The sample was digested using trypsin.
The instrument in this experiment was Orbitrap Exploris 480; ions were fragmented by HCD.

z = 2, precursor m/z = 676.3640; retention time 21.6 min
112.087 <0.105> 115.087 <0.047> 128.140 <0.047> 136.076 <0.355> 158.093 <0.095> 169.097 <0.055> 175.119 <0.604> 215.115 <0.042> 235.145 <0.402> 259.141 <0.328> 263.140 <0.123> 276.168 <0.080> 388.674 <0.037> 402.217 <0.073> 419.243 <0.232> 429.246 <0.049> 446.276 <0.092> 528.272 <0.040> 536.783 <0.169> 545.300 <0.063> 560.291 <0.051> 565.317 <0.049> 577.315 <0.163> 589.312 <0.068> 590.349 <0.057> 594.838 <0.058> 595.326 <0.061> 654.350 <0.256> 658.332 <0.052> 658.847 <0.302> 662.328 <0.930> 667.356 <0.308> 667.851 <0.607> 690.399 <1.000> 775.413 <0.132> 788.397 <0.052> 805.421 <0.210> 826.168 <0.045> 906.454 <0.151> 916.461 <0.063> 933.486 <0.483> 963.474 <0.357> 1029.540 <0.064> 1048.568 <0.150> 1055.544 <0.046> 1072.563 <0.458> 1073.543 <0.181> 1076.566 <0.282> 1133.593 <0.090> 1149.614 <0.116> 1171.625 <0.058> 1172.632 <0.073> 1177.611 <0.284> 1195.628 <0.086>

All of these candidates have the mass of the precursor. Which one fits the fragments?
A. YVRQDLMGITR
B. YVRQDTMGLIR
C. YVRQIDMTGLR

YVRQDLMGITR, candidate A. Match counts for b and y ions: 18 for A, 11 for B and 13 for C.

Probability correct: 99%
Peaks accounted for:
immonium R-NH3: 112.087
immonium Y: 136.076
y1-NH3: 158.093
y1: 175.119
a2: 235.145
y2-NH3: 259.141
b2: 263.140
y2: 276.168
b3-NH3: 402.217
b3: 419.243
y4-NH3: 429.246
y4: 446.276
y9-NH3++: 536.783
y9++: 545.300
y5-NH3: 560.291
y5: 577.315
b10++: 589.312
y10++: 594.838
b5: 662.328
p-H2O++: 667.356
p-NH3++: 667.851
y6: 690.399
b6: 775.413
y7-NH3: 788.397
y7: 805.421
b7: 906.454
y8-NH3: 916.461
y8: 933.486
b8: 963.474
a9: 1048.568
y9-NH3: 1072.563
b9: 1076.566
a10: 1149.614
y10-NH3: 1171.625
y10-NH3 M+1: 1172.632
b10: 1177.611